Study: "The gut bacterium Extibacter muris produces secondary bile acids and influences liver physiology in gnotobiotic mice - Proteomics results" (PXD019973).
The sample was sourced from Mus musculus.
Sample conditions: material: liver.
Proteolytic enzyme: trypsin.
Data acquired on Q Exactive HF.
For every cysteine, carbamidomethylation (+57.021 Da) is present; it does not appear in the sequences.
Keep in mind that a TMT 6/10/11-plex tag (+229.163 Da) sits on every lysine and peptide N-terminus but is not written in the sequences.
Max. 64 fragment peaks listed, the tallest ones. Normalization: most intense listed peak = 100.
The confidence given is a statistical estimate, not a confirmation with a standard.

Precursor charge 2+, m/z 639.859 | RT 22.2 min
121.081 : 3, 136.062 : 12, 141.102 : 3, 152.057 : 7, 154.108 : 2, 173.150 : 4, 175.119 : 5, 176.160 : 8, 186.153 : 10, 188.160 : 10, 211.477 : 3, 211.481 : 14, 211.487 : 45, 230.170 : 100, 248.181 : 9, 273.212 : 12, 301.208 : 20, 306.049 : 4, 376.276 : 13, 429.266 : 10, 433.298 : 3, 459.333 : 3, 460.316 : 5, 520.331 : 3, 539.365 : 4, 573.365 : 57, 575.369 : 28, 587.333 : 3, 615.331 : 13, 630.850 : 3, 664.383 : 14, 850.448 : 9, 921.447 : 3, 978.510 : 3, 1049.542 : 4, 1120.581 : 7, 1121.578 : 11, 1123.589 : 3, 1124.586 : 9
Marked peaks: y1+ (376.276), y3+ (520.331), y5+ (664.383), y7+ (850.448), y8+ (978.510), b1+ (301.208), b2+ (429.266), b4+ (615.331), a1+ (273.212), a4+ (587.333), precursor-H2O++ (630.850), tag ion (230.170)
Peptide candidates:
1. AQGEGSGSK (firm)
Mods: only the fixed ones | Chemical formula: C47[13C]8H93N13[15N]2O19 | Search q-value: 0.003 | Protein match: E3 ubiquitin-protein ligase ZNF598 (Znf598, Q80YR4) | Location: 393-401 | Neutral mass: 1277.703 Da